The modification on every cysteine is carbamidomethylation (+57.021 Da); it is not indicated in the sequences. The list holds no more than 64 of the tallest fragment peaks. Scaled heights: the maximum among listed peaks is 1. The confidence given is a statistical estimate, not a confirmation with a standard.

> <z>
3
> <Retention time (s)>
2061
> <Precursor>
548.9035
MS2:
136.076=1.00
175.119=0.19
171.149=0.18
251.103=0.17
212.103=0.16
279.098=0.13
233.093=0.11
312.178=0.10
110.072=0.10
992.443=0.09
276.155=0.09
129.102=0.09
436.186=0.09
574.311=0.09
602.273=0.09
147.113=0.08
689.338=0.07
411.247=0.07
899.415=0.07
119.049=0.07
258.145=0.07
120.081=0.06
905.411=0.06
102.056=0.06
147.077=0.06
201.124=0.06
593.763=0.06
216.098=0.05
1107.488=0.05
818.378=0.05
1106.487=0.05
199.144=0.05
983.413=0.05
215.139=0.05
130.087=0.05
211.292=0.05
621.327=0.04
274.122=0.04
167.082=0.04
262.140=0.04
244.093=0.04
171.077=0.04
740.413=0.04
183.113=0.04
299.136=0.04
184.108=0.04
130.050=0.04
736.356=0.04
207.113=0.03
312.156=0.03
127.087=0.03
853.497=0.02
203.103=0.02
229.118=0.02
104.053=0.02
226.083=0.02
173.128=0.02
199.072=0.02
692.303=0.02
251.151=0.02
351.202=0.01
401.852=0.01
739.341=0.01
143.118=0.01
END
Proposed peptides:
1. YDYPNSSEDYVHR: 99%
Precursor mass error: +2.1 ppm | Share of listed intensity explained: 57% | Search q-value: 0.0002 | From protein: Probable ATP-dependent RNA helicase DDX17 (DDX17, Q92841) | Protein's organism: Homo sapiens | Measured neutral mass: 1643.689 Da | Peptide ends: one end was not made by the enzyme
Ions assigned: 175.12 [y1], 312.18 [y2], 411.25 [y3], 574.31 [y4], 689.34 [y5], 818.38 [y6], 905.41 [y7], 992.44 [y8], 1106.49 [y9], 602.27 [y10²⁺], 401.85 [y10³⁺], 279.10 [b2], 593.76 [y10-NH3²⁺], 251.10 [a2], 184.11 [internal-PN-CO], 212.10 [internal-PN], 299.14 [internal-PNS], 102.06 [immonium E], 110.07 [immonium H], 136.08 [immonium Y], 1107.49 [y9 13C]

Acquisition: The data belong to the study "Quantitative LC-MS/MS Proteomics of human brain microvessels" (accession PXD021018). This one is from Homo sapiens. The sample: material: brain microvessels; extract: tryptic peptides (FASP). The enzyme used for digestion was trypsin. Fragment spectra were generated by HCD and measured on Q Exactive HF.